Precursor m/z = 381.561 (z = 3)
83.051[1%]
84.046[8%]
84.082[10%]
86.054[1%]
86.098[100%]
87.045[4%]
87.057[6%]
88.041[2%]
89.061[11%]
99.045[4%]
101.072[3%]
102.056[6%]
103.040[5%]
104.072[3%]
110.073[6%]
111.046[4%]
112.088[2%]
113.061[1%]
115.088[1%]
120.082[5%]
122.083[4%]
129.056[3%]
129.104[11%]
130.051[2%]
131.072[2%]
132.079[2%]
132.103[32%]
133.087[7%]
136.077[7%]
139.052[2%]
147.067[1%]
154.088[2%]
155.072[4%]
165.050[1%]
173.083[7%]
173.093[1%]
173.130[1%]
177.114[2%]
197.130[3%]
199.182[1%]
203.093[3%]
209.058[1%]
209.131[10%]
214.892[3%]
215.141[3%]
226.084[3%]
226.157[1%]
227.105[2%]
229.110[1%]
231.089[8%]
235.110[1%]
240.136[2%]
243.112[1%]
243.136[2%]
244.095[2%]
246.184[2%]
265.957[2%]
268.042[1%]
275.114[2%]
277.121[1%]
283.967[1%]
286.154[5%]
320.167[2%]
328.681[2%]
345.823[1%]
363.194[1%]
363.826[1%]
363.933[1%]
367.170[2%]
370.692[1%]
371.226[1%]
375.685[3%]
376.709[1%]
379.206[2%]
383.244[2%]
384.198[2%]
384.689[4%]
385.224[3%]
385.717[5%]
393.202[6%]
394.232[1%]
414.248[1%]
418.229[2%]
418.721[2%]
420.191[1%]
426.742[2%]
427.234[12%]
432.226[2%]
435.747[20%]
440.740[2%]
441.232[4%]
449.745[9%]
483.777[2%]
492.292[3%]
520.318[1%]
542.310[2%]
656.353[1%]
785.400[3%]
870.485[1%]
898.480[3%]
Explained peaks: 132.103: y1, 286.154: b2, 414.248: b3, 542.310: b4, 656.353: b5, 328.681: b5++, 785.400: b6, 393.202: b6++, 898.480: b7, 449.745: b7++, 320.167: b5-NH3++, 384.198: b6-H2O++, 384.689: b6-NH3++, 440.740: b7-H2O++, 441.232: b7-NH3++, 870.485: a7, 84.046: Imm-E-H2O, 84.082: Imm-K-NH3, 86.098: Imm-L/I, 87.057: Imm-N, 101.072: Imm-Q, 102.056: Imm-E, 112.088: Imm-R-NH3
Top hit: REKQNEIIL (firm)
Modifications: none | Theoretical neutral mass: 1141.6455 Da | Bond coverage: 7 of 8 | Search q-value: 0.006 | Precursor neutral mass: 1141.661 Da | Order not shown by the fragments: R1-E2

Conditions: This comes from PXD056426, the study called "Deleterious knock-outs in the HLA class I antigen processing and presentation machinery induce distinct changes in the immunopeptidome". Sample origin: Homo sapiens. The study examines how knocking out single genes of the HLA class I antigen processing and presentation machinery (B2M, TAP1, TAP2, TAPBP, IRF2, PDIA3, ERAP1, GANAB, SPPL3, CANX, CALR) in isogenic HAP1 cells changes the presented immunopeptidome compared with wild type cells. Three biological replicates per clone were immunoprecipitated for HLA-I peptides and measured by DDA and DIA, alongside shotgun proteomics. Experimental condition: strain: HAP1; material: cultured cells; extract: HLA class I immunopeptides (W6/32 immunoprecipitation). Undigested sample; no protease applied. The mass spectrometer used was Q Exactive HF, with HCD as the fragmentation method.